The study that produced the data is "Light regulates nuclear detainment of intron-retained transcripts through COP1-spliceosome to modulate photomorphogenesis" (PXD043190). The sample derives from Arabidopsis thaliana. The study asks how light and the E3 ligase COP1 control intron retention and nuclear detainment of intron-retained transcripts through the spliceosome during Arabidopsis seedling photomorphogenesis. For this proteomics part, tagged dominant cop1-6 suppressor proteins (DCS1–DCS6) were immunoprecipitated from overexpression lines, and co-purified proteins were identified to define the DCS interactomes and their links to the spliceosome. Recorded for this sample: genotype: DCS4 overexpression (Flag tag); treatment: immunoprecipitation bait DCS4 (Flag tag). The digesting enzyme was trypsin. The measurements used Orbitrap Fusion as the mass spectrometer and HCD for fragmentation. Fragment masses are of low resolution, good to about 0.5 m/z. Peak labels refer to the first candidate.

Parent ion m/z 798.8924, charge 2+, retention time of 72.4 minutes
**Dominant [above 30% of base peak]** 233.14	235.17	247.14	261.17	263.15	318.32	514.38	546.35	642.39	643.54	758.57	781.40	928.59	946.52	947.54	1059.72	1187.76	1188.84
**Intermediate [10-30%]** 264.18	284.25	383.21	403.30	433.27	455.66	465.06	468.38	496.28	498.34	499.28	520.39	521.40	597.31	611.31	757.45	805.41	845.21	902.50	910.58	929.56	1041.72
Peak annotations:
247.14  y2 +VE
261.17  b2 +LF
318.32  b3 +G
546.35  b5 +ID
758.57  b7 +PD
946.52  b9 +ST
1059.72  b10 +I
1187.76  b11 +Q
520.39  y4-18
521.40  y4-17
928.59  b9-18
1041.72  b10-18
233.14  a2
403.30  a4
929.56  b9-18 13C
947.54  b9 13C
1188.84  b11 13C
Suggested sequence: LFGIDPDSTIQYVE, probability 99%
Modifications: none
Calculated mass: 1595.7719 Da
Error: -1.0 ppm
Share of listed intensity explained: 53%
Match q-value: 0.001
Neutral mass: 1595.770 Da
Specificity: one end was not made by the enzyme